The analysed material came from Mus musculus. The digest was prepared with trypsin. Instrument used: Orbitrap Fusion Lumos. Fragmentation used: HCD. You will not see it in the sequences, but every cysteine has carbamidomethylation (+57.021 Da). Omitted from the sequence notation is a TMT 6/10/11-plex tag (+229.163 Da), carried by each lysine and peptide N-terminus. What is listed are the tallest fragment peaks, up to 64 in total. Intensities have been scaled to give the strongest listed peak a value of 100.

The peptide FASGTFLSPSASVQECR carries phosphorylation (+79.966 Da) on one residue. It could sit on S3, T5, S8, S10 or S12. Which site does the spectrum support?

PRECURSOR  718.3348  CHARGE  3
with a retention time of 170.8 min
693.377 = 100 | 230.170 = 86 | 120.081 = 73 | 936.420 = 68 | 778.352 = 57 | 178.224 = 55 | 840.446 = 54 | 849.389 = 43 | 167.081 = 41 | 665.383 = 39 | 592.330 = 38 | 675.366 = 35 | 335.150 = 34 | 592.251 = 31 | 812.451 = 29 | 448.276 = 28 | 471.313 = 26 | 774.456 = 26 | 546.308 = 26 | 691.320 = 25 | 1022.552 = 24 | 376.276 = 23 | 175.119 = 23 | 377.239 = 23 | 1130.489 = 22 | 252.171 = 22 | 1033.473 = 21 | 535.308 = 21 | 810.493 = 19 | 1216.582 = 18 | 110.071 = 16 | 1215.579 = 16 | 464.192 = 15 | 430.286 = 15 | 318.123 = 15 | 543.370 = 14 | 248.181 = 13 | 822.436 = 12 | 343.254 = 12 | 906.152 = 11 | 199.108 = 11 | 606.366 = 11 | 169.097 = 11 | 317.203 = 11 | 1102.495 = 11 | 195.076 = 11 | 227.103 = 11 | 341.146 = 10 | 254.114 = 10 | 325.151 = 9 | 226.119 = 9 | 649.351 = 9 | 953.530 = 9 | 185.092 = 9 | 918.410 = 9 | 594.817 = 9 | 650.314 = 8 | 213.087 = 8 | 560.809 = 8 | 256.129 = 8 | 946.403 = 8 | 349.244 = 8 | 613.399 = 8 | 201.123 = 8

y(8) at 936.420 and y(9) at 1033.473: consistent with S8, not with S10. The assignment to S8 agrees with b(5) at 693.377, b(6) at 840.446 and b(7) at 953.530, while the assignment to T5 does not. Modification at S8 explains y(6) at 778.352, y(7) at 849.389 and y(8) at 936.420; modification at S12 does not. Modified at S8: FASGTFLS(+79.97)PSASVQECR.

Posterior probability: 99%
What each peak is: y(1) (175.119), y(2) (335.150), y(3) (464.192), y(4) (592.251), y(5) (691.320), y(6) (778.352), y(7) (849.389), y(8) (936.420), y(9) (1033.473), b(1) (377.239), b(2) (448.276), b(3) (535.308), b(4) (592.330), b(5) (693.377), b(6) (840.446), b(7) (953.530), y(2)-NH3 (318.123), y(8)-H2O (918.410), y(10)-H3PO4 (1102.495), y(11)-H3PO4 (1215.579), b(5)-H2O (675.366), b(6)-H2O (822.436), b(8)-H3PO4 (1022.552), a(1) (349.244), a(5) (665.383), a(6) (812.451), int PS-H2O (167.081), int PS (185.092), int PSA (256.129), imm. F (120.081), cleaved tag (230.170), y(11)-H3PO4 iso1 (1216.582)